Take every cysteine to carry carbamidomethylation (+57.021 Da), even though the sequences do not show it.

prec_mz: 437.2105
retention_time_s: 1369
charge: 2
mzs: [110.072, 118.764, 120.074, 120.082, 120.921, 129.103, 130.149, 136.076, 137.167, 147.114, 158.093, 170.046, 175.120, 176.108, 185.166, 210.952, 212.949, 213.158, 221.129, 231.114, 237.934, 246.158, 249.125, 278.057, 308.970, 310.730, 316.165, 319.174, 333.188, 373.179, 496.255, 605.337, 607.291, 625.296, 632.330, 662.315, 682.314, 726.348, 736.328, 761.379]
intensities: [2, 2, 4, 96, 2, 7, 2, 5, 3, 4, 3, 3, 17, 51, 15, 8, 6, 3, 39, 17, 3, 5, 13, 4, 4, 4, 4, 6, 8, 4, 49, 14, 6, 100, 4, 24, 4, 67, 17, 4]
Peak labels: 175.120 -> y1; 246.158 -> y2; 333.188 -> y3; 496.255 -> y4; 625.296 -> y5; 726.348 -> y6; 249.125 -> b2; 158.093 -> y1-NH3; 316.165 -> y3-NH3; 607.291 -> y5-H2O; 231.114 -> b2-H2O; 221.129 -> a2; 120.082 -> immonium F; 136.076 -> immonium Y
Best candidate: FTEYSAR
Posterior probability: 99%
Could also be: nothing close
Modified residues: none
Chemical formula: C39H56N10O13
Calculated mass: 872.4028 Da
Precursor error: +4.1 ppm
Protein: E3 ubiquitin-protein ligase PDZRN3 (PDZRN3, Q9UPQ7)
Location: 220-226
Order not fixed by the main ion series: none

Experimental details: The biological source of the sample is Homo sapiens. Cleaved with trypsin. Method used for fragmentation: HCD.